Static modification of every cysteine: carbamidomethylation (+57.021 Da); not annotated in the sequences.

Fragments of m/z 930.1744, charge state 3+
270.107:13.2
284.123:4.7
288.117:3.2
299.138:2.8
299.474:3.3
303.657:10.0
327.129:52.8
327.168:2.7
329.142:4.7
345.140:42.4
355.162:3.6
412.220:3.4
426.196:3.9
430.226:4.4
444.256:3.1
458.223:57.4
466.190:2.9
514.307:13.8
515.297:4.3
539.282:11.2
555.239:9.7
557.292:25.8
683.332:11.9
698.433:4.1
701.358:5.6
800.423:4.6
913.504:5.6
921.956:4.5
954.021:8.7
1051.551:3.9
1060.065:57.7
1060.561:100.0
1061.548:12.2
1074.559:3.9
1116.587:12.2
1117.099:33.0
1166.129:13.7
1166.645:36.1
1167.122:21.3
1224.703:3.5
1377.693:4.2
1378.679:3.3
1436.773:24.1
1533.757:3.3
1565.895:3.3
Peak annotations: 1060.561 [y21++ iso1]; 1060.065 [y21++]; 458.223 [b5]; 327.129 [b4-H2O]; 345.140 [b4]; 557.292 [b6]; 1436.773 [y14]; 514.307 [y5]; 1166.129 [y23++]; 270.107 [b3-H2O]; 1116.587 [y22++]; 539.282 [b6-H2O]; 555.239 [internal PDAAAE]; 954.021 [y19++]; 284.123 [internal PDA]; 329.142 [internal DAAA]; 430.226 [a5]; 698.433 [y7]; 426.196 [internal PDAAA]; 1051.551 [y21-NH3++]; 355.162 [internal PDAA]; 1224.703 [y12]; 288.117 [b3]
Candidates:
1. [Formyl]-TASGIVIPDAAAEKPDQGEVLAIGPGKR (prob. 35%)

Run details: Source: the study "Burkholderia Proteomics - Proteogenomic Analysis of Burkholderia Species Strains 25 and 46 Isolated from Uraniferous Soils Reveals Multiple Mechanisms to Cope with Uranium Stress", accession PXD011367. The sample under study is from Burkholderia sp. H5.7(2011). The peptides result from digestion with trypsin. Acquired on Q Exactive.